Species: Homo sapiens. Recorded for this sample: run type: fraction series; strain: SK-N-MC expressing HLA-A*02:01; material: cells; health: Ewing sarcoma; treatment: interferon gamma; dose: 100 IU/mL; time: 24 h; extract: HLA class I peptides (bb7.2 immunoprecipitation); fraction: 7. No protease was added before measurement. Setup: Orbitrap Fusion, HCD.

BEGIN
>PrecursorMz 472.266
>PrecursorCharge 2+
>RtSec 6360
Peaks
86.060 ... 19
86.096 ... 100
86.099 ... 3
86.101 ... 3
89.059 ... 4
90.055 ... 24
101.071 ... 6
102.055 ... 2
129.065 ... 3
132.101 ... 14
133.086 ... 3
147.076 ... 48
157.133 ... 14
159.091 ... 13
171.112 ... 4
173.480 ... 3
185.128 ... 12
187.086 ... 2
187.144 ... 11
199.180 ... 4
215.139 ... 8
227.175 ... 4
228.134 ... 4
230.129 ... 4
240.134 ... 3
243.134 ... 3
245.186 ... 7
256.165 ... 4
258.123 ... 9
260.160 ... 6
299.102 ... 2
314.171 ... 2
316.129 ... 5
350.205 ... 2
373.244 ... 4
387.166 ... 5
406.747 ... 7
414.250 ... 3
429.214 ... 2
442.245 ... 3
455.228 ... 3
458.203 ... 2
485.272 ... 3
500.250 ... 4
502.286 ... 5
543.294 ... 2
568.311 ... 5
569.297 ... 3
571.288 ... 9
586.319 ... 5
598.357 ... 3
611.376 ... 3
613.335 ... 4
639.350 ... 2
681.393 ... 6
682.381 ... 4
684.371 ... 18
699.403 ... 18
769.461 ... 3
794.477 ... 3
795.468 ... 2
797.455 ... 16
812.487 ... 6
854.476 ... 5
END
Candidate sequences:
1. ALAWELLGA (0.99)
PTMs: none
Chemical formula: C45H70N10O12
Calculated monoisotopic mass: 942.5175 Da
Matched intensity: 67%
Bond coverage: 7 of 8
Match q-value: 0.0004
Neutral mass: 942.517 Da
Residues the ladder does not order: A1-L2
Peak identities: 90.055 -> y1 | 147.076 -> y2 | 260.160 -> y3 | 373.244 -> y4 | 502.286 -> y5 | 185.128 -> b2 | 256.165 -> b3 | 442.245 -> b4 | 571.288 -> b5 | 684.371 -> b6 | 797.455 -> b7 | 854.476 -> b8 | 129.065 -> y2-H2O | 157.133 -> a2 | 414.250 -> a4 | 543.294 -> a5 | 769.461 -> a7 | 171.112 -> LG internal | 199.180 -> LL-CO internal | 215.139 -> EL-CO internal | 227.175 -> LL internal | 230.129 -> AW-CO internal | 243.134 -> EL internal | 258.123 -> AW internal | 316.129 -> WE internal | 387.166 -> AWE internal | 429.214 -> WEL internal | 500.250 -> LAWE internal | 86.096 -> imm. L/I | 102.055 -> imm. E | 159.091 -> imm. W